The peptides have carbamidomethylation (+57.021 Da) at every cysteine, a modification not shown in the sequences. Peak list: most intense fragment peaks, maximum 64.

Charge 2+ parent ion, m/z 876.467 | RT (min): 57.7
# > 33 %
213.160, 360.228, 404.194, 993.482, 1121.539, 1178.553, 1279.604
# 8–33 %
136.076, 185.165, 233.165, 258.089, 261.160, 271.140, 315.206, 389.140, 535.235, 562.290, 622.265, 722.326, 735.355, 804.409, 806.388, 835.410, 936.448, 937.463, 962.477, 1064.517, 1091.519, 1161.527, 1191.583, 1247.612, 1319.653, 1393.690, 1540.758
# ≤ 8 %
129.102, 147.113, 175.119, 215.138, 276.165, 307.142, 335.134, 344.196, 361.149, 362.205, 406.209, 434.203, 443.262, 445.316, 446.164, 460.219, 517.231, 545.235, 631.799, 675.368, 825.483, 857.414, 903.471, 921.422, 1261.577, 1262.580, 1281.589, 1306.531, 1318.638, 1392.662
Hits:
#1 VLFITGGAGTICSAQTR (prob. 90%)
PTMs: only the fixed ones | Chemical formula: C75H126N22O24S | Intensity explained: 57% | From protein: 2,4-dienoyl-CoA reductase [(3E)-enoyl-CoA-producing] (SMACR_08571, A0A8S8ZVY2) | Order not fixed by the main ion series: V1-L2, S13-Q15
Explained peaks: y1 (175.119); a2 (185.165); b2 (213.160); int IT (215.138); int LF-28 (233.165); int LF (261.160); y2 (276.165); int FIT-18 (344.196); b3 (360.228); int FIT (362.205); y8-17(2+) (460.219); y5 (562.290); y13-17(2+) (631.799); y6 (722.326); y7 (835.410); y8 (936.448); y9 (993.482); y10 (1064.517); y11 (1121.539); y12-17 (1161.527); y12 (1178.553); y13-18 (1261.577); y13-17 (1262.580); y13 (1279.604)

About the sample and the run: The biological material was derived from Sordaria macrospora. Peptides were produced with trypsin as the protease.